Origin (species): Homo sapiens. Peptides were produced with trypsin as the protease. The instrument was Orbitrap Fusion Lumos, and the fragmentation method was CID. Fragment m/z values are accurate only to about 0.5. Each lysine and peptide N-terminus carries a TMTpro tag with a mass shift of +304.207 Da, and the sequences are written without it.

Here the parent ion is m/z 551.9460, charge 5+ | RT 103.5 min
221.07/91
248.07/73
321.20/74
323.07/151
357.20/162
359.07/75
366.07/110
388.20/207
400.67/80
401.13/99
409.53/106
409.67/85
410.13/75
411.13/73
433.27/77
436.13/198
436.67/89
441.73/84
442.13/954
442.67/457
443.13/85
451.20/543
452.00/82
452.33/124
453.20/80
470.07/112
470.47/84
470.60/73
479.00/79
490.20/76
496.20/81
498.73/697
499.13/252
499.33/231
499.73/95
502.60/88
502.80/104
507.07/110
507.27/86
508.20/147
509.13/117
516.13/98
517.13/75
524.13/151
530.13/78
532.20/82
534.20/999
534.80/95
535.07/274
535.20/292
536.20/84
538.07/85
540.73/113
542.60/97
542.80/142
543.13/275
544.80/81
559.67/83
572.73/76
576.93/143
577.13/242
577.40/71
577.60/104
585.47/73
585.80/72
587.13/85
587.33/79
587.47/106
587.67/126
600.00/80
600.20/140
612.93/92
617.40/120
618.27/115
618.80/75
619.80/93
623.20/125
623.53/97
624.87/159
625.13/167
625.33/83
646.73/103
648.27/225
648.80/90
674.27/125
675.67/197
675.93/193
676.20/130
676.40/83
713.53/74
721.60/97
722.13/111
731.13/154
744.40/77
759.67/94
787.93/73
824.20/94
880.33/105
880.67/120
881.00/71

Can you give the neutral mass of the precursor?
2754.694 Da, the result of (m/z minus 1.00728) times 5.

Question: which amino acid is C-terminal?
The residue is lysine (K).

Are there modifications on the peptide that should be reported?
Nope.

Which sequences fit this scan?
ILSISADIETIGEILKK (99%)

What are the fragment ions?
442.13 = y2++, 451.20 = y1, 452.00 = y1 isotope, 731.13 = b11++, 759.67 = b12++, 824.20 = b13++, 880.67 = b14++

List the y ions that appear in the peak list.
y1 and y2.